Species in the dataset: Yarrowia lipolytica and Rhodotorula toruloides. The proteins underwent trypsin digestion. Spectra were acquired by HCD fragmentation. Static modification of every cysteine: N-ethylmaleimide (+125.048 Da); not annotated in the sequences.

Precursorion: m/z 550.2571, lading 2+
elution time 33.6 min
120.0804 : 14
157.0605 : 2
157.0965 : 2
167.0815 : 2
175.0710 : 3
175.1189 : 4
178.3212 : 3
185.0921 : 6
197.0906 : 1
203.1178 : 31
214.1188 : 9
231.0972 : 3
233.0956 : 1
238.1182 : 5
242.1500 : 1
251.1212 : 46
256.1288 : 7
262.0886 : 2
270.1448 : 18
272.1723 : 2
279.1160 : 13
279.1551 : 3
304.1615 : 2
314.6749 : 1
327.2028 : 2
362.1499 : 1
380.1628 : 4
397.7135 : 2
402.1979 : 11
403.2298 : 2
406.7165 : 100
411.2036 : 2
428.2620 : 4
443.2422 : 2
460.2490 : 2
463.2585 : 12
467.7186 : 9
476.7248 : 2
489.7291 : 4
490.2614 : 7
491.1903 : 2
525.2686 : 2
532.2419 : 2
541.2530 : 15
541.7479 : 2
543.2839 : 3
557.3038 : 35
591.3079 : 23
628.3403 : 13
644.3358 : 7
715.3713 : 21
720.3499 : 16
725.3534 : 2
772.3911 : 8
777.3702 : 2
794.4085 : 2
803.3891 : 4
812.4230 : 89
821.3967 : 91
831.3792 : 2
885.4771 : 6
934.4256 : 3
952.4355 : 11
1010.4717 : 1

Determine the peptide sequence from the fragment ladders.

Precursor m/z 550.2571, charge 2+, neutral mass 1098.500 Da.

y ions: C-terminus first, starting mass water plus a proton (19.018):
y1 175.1189: +156.1011 = R
y2 304.1615: +129.0426 = E
y3 403.2298: +99.0683 = V
y4 490.2614: +87.0316 = S
y5 591.3079: +101.0465 = T
y6 720.3499: +129.0420 = E
y7 821.3967: +101.0468 = T
y8 952.4355: +131.0388 = M
Delta (MH+ - last y): 147.07 = F

Start at 1.007 (a proton) and follow the b series from the N-terminus:
b2 279.1160: +278.1087 = a gap that fits D + Y, or F + M (order open)
b3 380.1628: +101.0468 = T

The peptide that matches is FMTETSVER, with a calculated mass of 1098.502 Da.

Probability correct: 99%
Marked peaks: 175.1189 y1, 304.1615 y2, 403.2298 y3, 490.2614 y4, 591.3079 y5, 720.3499 y6, 821.3967 y7, 411.2036 y7++, 952.4355 y8, 476.7248 y8++, 279.1160 b2, 380.1628 b3, 803.3891 y7-H2O, 402.1979 y7-H2O++, 934.4256 y8-H2O, 467.7186 y8-H2O++, 362.1499 b3-H2O, 491.1903 b4-H2O, 251.1212 a2, 541.2530 precursor-H2O++, 541.7479 precursor-NH3++, 231.0972 internal TE, 233.0956 internal MT, 120.0804 immonium F
Likely also present: SSLPSAPSTPR/2 at m/z 550.29, with 175.0710 b2, 272.1723 y2, 460.2490 y4, 557.3038 y5, 628.3403 y6, 715.3713 y7, 812.4230 y8